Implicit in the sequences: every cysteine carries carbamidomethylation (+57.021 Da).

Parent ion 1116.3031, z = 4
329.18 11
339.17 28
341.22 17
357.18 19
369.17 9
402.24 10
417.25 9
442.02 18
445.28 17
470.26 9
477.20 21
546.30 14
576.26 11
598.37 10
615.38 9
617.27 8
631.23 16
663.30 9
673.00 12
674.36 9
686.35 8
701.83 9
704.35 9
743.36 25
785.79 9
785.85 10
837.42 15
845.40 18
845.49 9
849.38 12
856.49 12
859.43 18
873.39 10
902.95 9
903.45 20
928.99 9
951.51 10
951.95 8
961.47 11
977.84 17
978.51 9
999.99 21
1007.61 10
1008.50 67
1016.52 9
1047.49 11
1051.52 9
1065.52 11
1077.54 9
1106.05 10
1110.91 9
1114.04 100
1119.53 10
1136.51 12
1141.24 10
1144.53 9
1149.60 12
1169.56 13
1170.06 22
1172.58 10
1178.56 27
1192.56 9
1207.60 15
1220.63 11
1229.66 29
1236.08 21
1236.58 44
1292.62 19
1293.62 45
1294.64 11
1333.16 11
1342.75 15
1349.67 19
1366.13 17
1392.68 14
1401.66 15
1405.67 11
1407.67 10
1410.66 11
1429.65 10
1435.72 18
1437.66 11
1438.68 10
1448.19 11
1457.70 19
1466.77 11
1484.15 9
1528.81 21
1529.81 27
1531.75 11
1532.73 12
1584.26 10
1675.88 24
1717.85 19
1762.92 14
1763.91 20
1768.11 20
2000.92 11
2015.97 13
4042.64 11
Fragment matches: 417.25 (y3 +NKR), 546.30 (y4 +E), 674.36 (y5 +Q), 837.42 (y6 +Y), 1149.60 (y9 +AQL), 1220.63 (y10 +A), 1435.72 (y12 +SQ), 1717.85 (y15 +PAN), 859.43 (y15++), 902.95 (y16++ +S), 2015.97 (y18 +PN), 1008.50 (y18++), 1065.52 (y19++ +N), 1114.04 (y20++ +P), 1178.56 (y21++ +E), 1236.08 (y22++ +D), 1292.62 (y23++ +L), 1392.68 (y25++ +SL), 849.38 (b7), 1136.51 (b10 +SSI), 1531.75 (y13-H2O), 999.99 (y18-NH3++), 1169.56 (y21-H2O++), 1170.06 (y21-NH3++), 1448.19 (y26-NH3++), 617.27 (b5-H2O), 329.18 (internal-SIQ), 477.20 (internal-PTYD), 576.26 (internal-PTYDV), 1236.58 (y22++ M+1)
Best match: WSPTYDVSSILTSIQSLLDEPNPNSPANSQAAQLYQENKR
Est. probability: 90%
Not ruled out: none
Modifications: none
Precursor error: +2.4 ppm
Bonds covered: 18 of 39
Observed mass: 4461.183 Da

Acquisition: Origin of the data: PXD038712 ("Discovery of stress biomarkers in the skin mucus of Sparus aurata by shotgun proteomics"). The biological material was derived from Sparus aurata. Recorded for this sample: material: skin mucus; treatment: hypoxia. Digestion: trypsin. Mass spectrometer: Q Exactive.